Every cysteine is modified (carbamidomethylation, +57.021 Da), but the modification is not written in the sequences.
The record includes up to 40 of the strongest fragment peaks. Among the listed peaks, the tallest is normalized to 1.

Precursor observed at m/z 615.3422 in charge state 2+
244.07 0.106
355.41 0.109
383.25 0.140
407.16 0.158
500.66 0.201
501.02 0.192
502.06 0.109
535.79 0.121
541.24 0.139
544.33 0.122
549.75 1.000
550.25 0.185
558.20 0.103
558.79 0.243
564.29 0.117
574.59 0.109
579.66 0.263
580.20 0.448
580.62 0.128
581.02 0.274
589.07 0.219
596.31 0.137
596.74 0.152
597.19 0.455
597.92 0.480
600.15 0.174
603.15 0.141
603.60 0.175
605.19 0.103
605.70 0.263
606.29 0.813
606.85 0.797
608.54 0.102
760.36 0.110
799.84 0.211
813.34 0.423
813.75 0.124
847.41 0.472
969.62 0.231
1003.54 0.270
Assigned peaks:
mz,ion
760.36,y(7)
847.41,y(8)
1003.54,y(10)
558.79,y(11) 2+
383.25,b(4)
969.62,b(10)
244.07,y(2)-NH3
549.75,b(11) 2+ or y(11)-H2O 2+
606.29,prec-H2O 2+
Peptide: LLGVSGNKEAEL (confidence 99%)
Mods: none
Precursor error: +2.9 ppm
Explained intensity: 33%
Bond coverage: 5 of 11
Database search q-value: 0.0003
Protein's organism: Arabidopsis thaliana
Order not fixed by the main ion series: G3-V4, G6-A10, E11-L12

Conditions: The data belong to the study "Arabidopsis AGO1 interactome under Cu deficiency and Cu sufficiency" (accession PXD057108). Source organism: Arabidopsis thaliana. Recorded for this sample: strain: Col-0; material: seedlings; time: 12 days growth; extract: Strep-Tactin affinity purification of TST-AGO1 complexes. Digestion was done with trypsin. Measured on Orbitrap Fusion (CID). Fragment masses are of low resolution, good to about 0.5 m/z.